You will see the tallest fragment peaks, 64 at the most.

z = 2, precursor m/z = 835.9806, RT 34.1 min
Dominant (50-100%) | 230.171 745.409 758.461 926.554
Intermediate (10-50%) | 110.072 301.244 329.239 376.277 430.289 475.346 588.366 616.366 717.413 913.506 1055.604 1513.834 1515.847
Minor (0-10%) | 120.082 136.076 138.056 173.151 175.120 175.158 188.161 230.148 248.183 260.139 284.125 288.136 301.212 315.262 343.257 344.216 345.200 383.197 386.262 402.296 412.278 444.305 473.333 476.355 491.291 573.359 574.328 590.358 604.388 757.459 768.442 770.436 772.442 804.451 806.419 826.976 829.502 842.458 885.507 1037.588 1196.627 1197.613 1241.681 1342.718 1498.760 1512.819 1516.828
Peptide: [TMT6plex]-VTWEPAPGEVK[TMT6plex] (confidence 0.99)
Modified residues: a TMT 6/10/11-plex tag on the N-terminus and a TMT 6/10/11-plex tag on K11 | Molecular formula: C72[13C]8H125N15[15N]2O21 | Calculated monoisotopic mass: 1669.9445 Da | Share of listed intensity explained: 77% | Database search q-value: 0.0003 | Protein: Collagen alpha-1(XII) chain (COL12A1, Q99715) | Location: 1105-1115 | Taxon: Homo sapiens | Measured neutral mass: 1669.947 Da
Fragment matches: 230.171: intact tag, 260.139: internal-TW-CO, 284.125: internal-PGE, 288.136: internal-TW, 301.244: a1, 329.239: b1, 376.277: y1, 383.197: internal-PGEV, 402.296: a2, 412.278: b2-H2O, 430.289: b2, 475.346: y2, 588.366: a3, 604.388: y3, 616.366: b3, 717.413: a4, 745.409: b4, 758.461: y5, 826.976: p-H2O²⁺, 829.502: y6, 842.458: b5, 885.507: a6, 913.506: b6, 926.554: y7, 1037.588: y8-H2O, 1055.604: y8, 1196.627: b9, 1241.681: y9, 1342.718: y10

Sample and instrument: The biological material was derived from Homo sapiens. Digestion protease: trypsin. The fragmentation method was HCD, and the measurements were made on Q Exactive.